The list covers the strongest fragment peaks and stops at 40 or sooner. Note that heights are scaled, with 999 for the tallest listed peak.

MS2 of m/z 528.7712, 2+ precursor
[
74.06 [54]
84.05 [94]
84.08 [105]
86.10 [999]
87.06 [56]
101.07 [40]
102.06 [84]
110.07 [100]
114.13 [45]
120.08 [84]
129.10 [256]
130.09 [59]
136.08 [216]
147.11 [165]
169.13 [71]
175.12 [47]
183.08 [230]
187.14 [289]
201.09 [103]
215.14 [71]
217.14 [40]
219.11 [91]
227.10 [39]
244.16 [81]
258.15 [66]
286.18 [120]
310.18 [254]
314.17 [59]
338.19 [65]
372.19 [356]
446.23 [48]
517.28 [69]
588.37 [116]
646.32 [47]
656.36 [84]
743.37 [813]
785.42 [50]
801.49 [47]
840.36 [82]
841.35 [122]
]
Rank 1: (ac)-SALPEEVNR
Estimated confidence: 99%
Calculated mass: 1055.5247 Da
Precursor mass error: +2.9 ppm
Matched intensity: 54%
Backbone bonds with an ion: 5 of 8
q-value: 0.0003
Protein: Importin subunit beta-3 (PSE1, P32337)
Precursor neutral mass: 1055.528 Da
Order not fixed by the main ion series: S1-A2, E6-N8
Peak annotations:
mz,ion
84.05,Imm-E-H2O
86.10,Imm-L/I
87.06,Imm-N
102.06,a1
175.12,y1
183.08,b2-H2O
201.09,b2
227.10,int PE
286.18,a3
314.17,b3
372.19,y6^2+
517.28,y4
646.32,y5
743.37,y6

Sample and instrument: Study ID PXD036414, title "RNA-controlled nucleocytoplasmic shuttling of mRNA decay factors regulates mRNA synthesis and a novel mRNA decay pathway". Taxon: Saccharomyces cerevisiae. The sample: treatment: anti-FLAG pull-down (bait Xrn1-FLAG); extract: SDS-PAGE in-gel tryptic digest. Cleavage enzyme: trypsin. Setup: Q Exactive, HCD.